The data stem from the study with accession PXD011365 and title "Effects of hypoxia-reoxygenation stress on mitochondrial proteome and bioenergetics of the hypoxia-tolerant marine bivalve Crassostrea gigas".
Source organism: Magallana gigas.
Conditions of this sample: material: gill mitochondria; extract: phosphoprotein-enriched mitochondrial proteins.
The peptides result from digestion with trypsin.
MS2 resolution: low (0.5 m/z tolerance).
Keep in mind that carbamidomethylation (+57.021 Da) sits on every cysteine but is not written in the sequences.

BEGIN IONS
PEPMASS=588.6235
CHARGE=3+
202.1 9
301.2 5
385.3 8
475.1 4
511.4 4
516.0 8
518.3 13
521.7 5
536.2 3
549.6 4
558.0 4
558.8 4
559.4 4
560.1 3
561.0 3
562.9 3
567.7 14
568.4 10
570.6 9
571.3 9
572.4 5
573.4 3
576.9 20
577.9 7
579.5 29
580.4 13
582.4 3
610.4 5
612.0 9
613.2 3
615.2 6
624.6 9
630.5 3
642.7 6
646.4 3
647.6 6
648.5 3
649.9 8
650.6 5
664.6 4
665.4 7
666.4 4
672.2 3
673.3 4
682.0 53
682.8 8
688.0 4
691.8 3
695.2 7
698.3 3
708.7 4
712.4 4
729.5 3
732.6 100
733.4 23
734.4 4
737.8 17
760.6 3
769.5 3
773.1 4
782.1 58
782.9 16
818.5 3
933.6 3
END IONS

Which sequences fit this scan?
SNVTDLVSQM(ox)DPTGKR - firm, 99%

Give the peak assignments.
b2 (202.1); b3 (301.2); y9 2+ (518.3); y10 2+ (567.7); y11 2+ (624.6); y6 (673.3); y12 2+ (682.0); b7 (729.5); y13 2+ (732.6); y14 2+ (782.1)